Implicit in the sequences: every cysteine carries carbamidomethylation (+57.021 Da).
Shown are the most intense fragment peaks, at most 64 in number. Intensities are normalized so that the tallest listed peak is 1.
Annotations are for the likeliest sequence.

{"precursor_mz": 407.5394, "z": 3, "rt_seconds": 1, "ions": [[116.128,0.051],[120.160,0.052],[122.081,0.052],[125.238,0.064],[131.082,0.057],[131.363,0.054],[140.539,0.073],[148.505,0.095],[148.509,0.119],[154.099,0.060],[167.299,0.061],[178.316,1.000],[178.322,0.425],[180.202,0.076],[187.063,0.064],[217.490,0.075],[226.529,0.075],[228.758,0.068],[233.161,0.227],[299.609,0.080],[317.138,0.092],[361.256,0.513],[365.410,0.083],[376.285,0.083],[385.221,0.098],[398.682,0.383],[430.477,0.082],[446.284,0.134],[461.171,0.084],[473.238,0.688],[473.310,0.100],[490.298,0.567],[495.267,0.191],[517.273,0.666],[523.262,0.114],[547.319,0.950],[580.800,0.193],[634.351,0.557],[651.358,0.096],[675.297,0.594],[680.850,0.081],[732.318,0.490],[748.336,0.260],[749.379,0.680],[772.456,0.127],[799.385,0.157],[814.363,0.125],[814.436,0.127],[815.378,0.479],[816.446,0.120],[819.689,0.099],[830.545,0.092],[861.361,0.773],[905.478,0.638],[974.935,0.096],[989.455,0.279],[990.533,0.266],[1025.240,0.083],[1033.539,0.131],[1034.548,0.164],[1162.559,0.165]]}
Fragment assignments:
ion	m/z
y6	748.336
z2 +QW	317.138
z3 +R	473.238
z5 +SD	675.297
z6 +G	732.318
z7 +E	861.361
z8 +K	989.455
c2 +SK	233.161
c3 +K	361.256
c4 +E	490.298
c5 +G	547.319
c6 +S	634.351
c7 +D	749.379
c8 +R	905.478
c9 +Q	1033.539
c9^2	517.273
c9 M+1	1034.548
Call: SKKEGSDRQW
Certainty: very high
Modified residues: none; Chemical formula: C51H81N17O18; Calculated mass: 1219.5945 Da; Mass error: +1.5 ppm; From protein: Dermatopontin (DPT, Q07507); Location: 64-73; Organism: Homo sapiens; Stretches of unproven order: S1-K2

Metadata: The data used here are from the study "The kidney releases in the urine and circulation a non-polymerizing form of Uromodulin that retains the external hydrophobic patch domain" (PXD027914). The sample under study is from Homo sapiens. Sample details: method: Orbitrap Fusion Lumos, chymotrypsin digest, EThcD. Proteolytic enzyme: chymotrypsin. These are EThcD spectra.